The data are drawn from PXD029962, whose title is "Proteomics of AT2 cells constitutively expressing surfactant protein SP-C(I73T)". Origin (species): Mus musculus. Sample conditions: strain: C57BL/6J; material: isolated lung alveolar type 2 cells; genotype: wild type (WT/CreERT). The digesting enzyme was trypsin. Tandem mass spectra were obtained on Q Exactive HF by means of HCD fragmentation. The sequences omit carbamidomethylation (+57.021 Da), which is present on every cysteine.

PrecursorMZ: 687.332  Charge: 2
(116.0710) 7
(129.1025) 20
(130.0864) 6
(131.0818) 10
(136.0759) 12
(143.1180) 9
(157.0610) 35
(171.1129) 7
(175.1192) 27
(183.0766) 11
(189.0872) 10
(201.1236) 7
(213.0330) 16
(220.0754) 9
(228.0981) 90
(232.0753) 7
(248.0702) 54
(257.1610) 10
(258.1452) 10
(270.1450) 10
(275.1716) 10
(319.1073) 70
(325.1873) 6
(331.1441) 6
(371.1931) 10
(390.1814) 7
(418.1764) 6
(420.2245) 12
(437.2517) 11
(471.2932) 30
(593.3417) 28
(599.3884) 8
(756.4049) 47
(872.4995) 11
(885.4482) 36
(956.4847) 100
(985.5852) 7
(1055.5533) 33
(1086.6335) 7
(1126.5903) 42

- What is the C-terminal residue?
  R, that is, arginine.

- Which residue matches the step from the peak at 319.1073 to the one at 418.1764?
  It works out to 99.0691, which fits valine (V) (residue mass 99.0684).

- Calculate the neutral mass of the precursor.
  1372.649 Da, i.e. (m/z − 1.00728) × 2.

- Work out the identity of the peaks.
  y1 (175.1192) | y3 (437.2517) | y5 (593.3417) | y6 (756.4049) | y7 (885.4482) | y8 (956.4847) | y9 (1055.5533) | y10 (1126.5903) | b2 (248.0702) | b3 (319.1073) | b4 (418.1764) | y2-NH3 (257.1610) | y3-NH3 (420.2245) | a2 (220.0754) | a4 (390.1814) | internal AV-CO (143.1180) | internal AV (171.1129) | internal CA (232.0753) | internal CAV (331.1441) | internal AVAE (371.1931) | immonium Y (136.0759)

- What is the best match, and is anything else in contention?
  1. SCAVAEYGVYVR (confidence 99%)

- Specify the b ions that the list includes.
  b2, b3 and b4.